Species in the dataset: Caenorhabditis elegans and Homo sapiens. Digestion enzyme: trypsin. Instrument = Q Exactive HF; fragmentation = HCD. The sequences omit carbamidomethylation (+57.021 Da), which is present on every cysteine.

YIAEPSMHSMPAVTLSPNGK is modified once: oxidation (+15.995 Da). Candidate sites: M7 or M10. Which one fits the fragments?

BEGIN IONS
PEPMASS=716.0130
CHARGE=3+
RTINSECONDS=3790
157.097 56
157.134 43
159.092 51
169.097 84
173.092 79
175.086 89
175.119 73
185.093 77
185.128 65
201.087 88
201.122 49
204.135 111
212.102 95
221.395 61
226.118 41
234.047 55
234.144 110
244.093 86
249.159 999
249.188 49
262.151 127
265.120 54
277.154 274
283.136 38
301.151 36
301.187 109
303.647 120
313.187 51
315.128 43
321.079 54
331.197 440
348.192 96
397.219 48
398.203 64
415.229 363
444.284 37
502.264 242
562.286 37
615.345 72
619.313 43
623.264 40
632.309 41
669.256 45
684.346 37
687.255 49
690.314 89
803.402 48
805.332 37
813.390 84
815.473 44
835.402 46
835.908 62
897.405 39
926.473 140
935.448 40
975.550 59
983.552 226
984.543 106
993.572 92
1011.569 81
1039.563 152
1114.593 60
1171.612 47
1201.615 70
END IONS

With the modification at M7, the peptide reads YIAEPSM[+15.9949]HSMPAVTLSPNGK. Compatible with y11 at 1114.593 and y12 at 1201.615: M7. Not compatible: M10.

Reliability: probable, 95%
Matched peaks: 204.135: y2; 415.229: y4; 502.264: y5; 615.345: y6; 815.473: y8; 983.552: y10; 1114.593: y11; 1201.615: y12; 835.402: y16^2; 935.448: y18^2; 277.154: b2; 348.192: b3; 301.151: y3-NH3; 397.219: y4-H2O; 398.203: y4-NH3; 803.402: y16-CH4SO^2; 249.159: a2; 157.097: internal-PS-CO; 157.134: internal-IA-CO; 169.097: internal-PA; 173.092: internal-AE-CO; 185.093: internal-PS; 185.128: internal-IA; 201.087: internal-AE; 201.122: internal-VT; 212.102: internal-PN; 687.255: internal-PSM[+15.9949]HSM; 835.908: y16^2+i